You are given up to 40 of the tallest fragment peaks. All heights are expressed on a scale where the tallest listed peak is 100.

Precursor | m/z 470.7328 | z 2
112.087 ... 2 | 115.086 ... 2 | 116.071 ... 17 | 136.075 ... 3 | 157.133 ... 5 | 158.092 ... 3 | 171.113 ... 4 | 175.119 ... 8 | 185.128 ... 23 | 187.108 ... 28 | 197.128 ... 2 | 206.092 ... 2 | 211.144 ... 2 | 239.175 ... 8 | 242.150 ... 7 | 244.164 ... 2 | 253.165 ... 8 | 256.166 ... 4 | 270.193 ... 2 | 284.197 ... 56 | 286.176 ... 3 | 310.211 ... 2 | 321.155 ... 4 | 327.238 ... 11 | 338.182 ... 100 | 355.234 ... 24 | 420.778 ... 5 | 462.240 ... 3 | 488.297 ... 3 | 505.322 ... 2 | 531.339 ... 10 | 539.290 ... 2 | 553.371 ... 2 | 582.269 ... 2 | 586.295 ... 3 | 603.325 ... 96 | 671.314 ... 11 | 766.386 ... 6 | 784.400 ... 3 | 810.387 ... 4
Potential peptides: no peptide assigned
Precursor neutral mass: 939.451 Da

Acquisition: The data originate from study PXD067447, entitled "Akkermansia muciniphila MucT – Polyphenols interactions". The sample originates from Akkermansia muciniphila ATCC BAA-835. The peptides result from digestion with trypsin. Setup: Orbitrap Exploris 480, HCD.